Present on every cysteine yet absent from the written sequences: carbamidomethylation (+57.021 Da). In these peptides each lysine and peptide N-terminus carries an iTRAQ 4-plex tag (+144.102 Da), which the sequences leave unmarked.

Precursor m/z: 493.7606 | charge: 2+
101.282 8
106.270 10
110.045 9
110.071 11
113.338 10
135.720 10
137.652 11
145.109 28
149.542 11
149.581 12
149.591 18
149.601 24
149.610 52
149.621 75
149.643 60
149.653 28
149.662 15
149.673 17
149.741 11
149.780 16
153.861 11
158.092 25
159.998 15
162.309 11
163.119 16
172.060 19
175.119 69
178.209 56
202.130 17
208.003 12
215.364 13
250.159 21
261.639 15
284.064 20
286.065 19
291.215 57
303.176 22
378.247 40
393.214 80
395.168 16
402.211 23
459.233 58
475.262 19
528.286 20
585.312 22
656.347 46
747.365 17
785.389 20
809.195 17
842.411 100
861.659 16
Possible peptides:
1) GEAGPQGAR: 99%
Elemental formula: C37[13C]3H67N14[15N]O14; Calculated monoisotopic mass: 985.5063 Da; Share of listed intensity explained: 26%; Backbone bonds with an ion: 6 of 8; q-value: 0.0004; Residues whose order the peaks leave open: P5-Q6, G7-A8
Explained peaks: y1 (175.119) | y3 (303.176) | y5 (528.286) | y6 (585.312) | y7 (656.347) | y8 (785.389) | b1 (202.130) | b3 (402.211) | b4 (459.233) | y1-17 (158.092) | cleaved tag (145.109)

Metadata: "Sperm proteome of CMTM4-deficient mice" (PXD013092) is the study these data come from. The sample was obtained from Mus musculus. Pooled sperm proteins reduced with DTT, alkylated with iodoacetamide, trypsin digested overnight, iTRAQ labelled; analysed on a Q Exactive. Experimental condition: material: sperm; itraq mix: Cmtm4 knockout and wild type. Digestion was done with trypsin. The data come from Q Exactive.